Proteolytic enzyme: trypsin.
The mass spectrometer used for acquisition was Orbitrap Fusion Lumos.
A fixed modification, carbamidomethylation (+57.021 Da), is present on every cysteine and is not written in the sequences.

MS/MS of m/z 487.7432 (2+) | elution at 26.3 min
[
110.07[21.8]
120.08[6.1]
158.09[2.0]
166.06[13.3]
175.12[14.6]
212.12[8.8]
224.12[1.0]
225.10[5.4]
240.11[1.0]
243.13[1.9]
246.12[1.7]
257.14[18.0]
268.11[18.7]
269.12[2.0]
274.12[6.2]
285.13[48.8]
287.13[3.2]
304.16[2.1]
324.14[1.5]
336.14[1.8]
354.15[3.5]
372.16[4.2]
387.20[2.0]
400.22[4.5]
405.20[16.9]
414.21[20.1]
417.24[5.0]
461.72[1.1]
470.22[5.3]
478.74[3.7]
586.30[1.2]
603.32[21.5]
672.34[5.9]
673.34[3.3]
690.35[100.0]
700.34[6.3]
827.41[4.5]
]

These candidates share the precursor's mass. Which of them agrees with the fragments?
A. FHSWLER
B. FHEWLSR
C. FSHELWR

FHSWLER (A).

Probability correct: 0.99
Peaks accounted for:
ion	m/z
imm. H	110.07
imm. F	120.08
y1-NH3	158.09
y1	175.12
internal HS	225.10
internal LE	243.13
internal SW-CO	246.12
a2	257.14
internal SW	274.12
b2	285.13
y2-NH3	287.13
y2	304.16
b3-H2O	354.15
b3	372.16
internal SWL	387.20
y3-NH3	400.22
y6-H2O^2+	405.20
y6^2+	414.21
y3	417.24
precursor-H2O^2+	478.74
y4-NH3	586.30
y4	603.32
y5-H2O	672.34
y5	690.35
y6	827.41